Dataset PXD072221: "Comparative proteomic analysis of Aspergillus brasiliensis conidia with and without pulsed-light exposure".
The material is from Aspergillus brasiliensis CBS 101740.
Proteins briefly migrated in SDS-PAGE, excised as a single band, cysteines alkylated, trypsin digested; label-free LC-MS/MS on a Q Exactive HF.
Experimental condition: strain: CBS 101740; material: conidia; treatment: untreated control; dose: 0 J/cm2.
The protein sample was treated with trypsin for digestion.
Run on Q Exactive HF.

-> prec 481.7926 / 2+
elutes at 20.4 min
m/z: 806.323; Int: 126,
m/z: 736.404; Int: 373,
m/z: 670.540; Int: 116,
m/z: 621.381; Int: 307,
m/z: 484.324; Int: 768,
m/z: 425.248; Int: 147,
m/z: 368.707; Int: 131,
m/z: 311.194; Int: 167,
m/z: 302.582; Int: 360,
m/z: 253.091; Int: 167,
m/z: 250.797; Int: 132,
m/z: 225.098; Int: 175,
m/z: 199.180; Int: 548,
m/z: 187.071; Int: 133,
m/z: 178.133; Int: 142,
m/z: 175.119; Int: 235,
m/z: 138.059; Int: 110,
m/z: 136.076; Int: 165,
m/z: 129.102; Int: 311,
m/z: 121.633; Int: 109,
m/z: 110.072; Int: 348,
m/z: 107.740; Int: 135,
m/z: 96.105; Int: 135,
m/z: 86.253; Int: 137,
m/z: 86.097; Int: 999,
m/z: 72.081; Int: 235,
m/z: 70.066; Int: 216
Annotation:
- y1, 175.119
- y4, 484.324
- y5, 621.381
- y5++, 311.194
- y6, 736.404
- y6++, 368.707
- y7++, 425.248
- a2, 199.180
- int(DH-CO), 225.098
- int(DH), 253.091
- imm(P), 70.066
- imm(V), 72.081
- imm(L/I), 86.097
- imm(H), 110.072
Ranked matches:
1) LIDHPVIR	99%
Molecular formula: C44H75N13O11
Share of listed intensity explained: 70%
Bonds covered: 5 of 7
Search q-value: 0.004
From protein: Cytochrome b5 heme-binding domain-containing protein (ASPBRDRAFT_126574, A0A1L9UHI3)
Species: Aspergillus brasiliensis
Neutral mass: 961.571 Da
Order not shown by the fragments: P5-I7